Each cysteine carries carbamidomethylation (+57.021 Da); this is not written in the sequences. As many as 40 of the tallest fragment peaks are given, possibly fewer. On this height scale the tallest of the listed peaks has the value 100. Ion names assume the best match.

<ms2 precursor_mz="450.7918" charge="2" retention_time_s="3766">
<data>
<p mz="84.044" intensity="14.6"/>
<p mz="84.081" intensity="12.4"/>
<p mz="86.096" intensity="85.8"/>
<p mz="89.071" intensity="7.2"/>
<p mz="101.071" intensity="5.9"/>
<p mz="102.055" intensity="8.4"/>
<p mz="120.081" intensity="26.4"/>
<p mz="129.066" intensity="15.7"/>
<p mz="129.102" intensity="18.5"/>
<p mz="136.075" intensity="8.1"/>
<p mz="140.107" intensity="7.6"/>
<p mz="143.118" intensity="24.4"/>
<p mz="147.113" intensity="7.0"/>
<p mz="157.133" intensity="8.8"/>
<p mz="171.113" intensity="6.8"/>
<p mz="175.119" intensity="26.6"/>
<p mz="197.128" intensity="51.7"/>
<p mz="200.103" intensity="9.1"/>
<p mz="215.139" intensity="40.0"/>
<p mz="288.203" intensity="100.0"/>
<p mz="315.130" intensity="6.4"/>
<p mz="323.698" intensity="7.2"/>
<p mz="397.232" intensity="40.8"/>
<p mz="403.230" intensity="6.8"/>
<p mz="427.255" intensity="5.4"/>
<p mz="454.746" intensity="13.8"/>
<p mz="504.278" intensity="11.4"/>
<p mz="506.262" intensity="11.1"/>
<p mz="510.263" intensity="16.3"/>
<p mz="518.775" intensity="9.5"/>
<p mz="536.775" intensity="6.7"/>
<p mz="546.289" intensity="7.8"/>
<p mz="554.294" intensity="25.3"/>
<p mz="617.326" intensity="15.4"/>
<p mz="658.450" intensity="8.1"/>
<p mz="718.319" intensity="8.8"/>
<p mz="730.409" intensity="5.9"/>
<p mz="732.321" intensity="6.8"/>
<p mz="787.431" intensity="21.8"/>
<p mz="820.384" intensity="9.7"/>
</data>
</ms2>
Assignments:
147.11  y1
658.45  y5
427.26  b3
129.10  y1-H2O
215.14  a2
84.04  E-H2O immonium
84.08  K-NH3 immonium
86.10  L/I immonium
102.06  E immonium
Peptide call: LEK(prop)LLTK
Confidence: less likely

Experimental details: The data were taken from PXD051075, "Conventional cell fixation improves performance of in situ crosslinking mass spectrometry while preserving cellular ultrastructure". Organisms in this study: Escherichia coli and Homo sapiens. Proteolysis: trypsin. Instrument used: Orbitrap Eclipse. Fragmentation used: HCD.